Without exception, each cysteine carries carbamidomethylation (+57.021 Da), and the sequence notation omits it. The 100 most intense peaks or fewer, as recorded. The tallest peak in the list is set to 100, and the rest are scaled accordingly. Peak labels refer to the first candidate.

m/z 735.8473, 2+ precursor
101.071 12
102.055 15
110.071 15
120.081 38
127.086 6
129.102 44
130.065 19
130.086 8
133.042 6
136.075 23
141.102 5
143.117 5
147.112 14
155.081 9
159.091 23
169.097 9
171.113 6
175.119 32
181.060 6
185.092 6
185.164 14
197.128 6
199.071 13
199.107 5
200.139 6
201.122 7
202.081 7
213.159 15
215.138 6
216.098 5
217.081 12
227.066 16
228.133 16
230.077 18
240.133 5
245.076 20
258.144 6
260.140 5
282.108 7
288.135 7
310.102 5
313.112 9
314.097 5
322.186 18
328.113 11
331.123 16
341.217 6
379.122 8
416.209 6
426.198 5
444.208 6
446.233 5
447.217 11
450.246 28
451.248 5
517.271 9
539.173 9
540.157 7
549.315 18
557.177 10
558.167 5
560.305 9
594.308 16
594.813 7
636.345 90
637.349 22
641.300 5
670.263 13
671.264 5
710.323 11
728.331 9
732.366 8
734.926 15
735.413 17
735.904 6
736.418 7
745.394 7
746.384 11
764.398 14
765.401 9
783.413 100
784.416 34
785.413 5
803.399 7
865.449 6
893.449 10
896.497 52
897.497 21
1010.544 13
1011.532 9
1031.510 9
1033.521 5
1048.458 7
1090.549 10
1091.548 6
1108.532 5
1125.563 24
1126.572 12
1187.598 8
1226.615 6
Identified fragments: y6+ 783.413; y5+ 636.345; y7+ 896.497; Imm-F 120.081; y6+ M+1 784.416; y1+ 175.119; y3+ 450.246; y9+ 1125.563; y5+ M+1 637.349; y7+ M+1 897.497; b2+ 245.076; int. N[+0.9840]N 230.077; y2+ 322.186; y4+ 549.315; int. TN[+0.9840]N 331.123; int. NL 228.133; b2-H2O+ 227.066; a1+ 102.055; y8+ 1010.544; b6-H2O+ 670.263; y9+ M+1 1126.572; Imm-Q 101.071; a2+ 217.081; b3-H2O+ 328.113; b5-H2O+ 557.177; int. TN[+0.9840]N-H2O 313.112; int. N[+0.9840]N-CO 202.081; y10+ 1226.615; int. NL-CO 200.139; int. TN[+0.9840]NL 444.208; b5-NH3+ 558.167; y6+ M+2 785.413; y3+ M+1 451.248; y9-NH3+ 1108.532; b6-H2O+ M+1 671.264
Matches:
* EDTN[+0.9840]NLFSVQFR	medium, 80%
* EDTNN[+0.9840]LFSVQFR	very low, 20%
Source protein: Presequence protease, mitochondrial (PITRM1, Q5JRX3)
Protein positions: 82-93
Observed mass: 1469.680 Da

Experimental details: The sample material stems from Homo sapiens. Conditions of this sample: material: ejaculated spermatozoa. Proteins were proteolysed with trypsin. Dissociation method: HCD.